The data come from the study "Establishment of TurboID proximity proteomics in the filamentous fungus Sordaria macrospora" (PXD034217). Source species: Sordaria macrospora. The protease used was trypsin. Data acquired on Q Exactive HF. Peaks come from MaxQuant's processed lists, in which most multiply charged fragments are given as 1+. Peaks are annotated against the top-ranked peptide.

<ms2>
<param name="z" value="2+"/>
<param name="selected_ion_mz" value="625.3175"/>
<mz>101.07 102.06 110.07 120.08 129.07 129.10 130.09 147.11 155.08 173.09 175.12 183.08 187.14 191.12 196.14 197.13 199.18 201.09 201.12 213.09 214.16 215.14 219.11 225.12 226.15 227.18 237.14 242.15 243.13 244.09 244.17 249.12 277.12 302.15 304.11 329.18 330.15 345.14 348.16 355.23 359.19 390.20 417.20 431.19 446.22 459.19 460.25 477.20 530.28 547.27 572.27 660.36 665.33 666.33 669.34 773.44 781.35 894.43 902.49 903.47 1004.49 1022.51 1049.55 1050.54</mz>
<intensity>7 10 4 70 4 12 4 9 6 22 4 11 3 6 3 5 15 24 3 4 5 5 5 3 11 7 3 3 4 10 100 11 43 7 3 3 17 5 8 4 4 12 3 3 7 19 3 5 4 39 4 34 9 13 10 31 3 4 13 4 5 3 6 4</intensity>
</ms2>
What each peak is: 244.17 is y2, 120.08 is imm F, 277.12 is int(FE), 547.27 is y5, 660.36 is y6, 773.44 is y7, 201.09 is b2, 173.09 is a2, 459.19 is b4-H2O, 330.15 is b3-H2O, 199.18 is int(LI-CO), 902.49 is y8, 390.20 is int(FEL), 129.10 is y1-H2O, 249.12 is int(FE-CO), 226.15 is y2-H2O, 183.08 is b2-H2O, 102.06 is a1, 147.11 is y1, 348.16 is b3, 446.22 is y4, 227.18 is int(LI), 191.12 is int(AF-CO), 1049.55 is y9, 197.13 is int(IT-H2O), 477.20 is b4, 219.11 is int(AF), 215.14 is int(IT), 243.13 is int(EL), 359.19 is y3, 572.27 is b5-H2O, 213.09 is int(DP), 130.09 is y1-NH3, 187.14 is int(IT-CO), 225.12 is int(EL-H2O), 304.11 is int(TSD), 417.20 is int(ITSD)
Top candidate: EAFELITSDPK
Probability: 99%
Other possibilities: none close
Modified residues: none
Chemical formula: C56H88N12O20
Calculated mass: 1248.6238 Da
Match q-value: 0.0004